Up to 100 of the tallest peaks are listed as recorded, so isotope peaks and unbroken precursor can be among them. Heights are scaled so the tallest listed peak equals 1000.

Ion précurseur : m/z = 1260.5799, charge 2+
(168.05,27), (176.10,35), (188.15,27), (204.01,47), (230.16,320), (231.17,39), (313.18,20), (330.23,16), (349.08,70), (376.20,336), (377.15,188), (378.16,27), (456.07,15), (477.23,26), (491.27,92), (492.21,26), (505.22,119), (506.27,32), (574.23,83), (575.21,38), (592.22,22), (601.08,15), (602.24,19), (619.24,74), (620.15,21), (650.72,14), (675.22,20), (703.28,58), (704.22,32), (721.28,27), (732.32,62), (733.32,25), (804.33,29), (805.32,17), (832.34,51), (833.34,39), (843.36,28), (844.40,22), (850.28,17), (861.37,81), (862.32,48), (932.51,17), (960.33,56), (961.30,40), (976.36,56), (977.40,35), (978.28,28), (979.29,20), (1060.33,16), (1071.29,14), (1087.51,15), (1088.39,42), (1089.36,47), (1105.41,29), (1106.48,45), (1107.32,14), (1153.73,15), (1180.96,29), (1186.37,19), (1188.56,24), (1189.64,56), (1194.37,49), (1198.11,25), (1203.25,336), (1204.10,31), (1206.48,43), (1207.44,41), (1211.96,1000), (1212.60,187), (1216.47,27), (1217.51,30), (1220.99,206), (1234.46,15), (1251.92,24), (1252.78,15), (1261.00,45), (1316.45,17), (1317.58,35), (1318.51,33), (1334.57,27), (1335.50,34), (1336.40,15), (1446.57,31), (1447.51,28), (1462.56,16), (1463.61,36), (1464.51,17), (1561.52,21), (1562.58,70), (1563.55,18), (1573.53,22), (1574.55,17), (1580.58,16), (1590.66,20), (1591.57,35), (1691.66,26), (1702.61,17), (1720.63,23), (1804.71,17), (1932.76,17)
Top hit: (tmt)-FQS(ph)EEQQQTEDELQDK(tmt) (65%); or (tmt)-FQSEEQQQT(ph)EDELQDK(tmt) (30%)
Peaks accounted for, taking the likeliest candidate:
prec-H3PO4++ 1211.96
y1 376.20
b1 377.15
b2 505.22
y2 491.27
b3-H3PO4 574.23
y5 861.37
y3 619.24
a1 349.08
y4 732.32
b4-H3PO4 703.28
b6-H3PO4 960.33
y6 976.36
b5-H3PO4 832.34
y5 iso1 862.32
y8 1206.48
b6-H3PO4 iso1 961.30
b3-H3PO4 iso1 575.21
y6 iso1 977.40
b2 iso1 506.27
b4-H3PO4 iso1 704.22
b10-H3PO4 1446.57
y7 1105.41
b10-H3PO4 iso1 1447.51
y5-H2O 843.36
b1 iso1 378.16
b8-H3PO4 1216.47
y9 1334.57
y2 iso1 492.21
a2 477.23
y4 iso1 733.32
y8-H2O 1188.56
b11-H3PO4 1561.52
y3 iso1 620.15
y11 1590.66
b7 1186.37

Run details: Species: Homo sapiens. Recorded for this sample: material: liver biopsy; clinical group: chronic hepatitis C virus infection; treatment: before and after direct-acting antiviral therapy mixed in TMT plex. The peptides were measured on Orbitrap Fusion. Fragment tolerance: 0.5 m/z.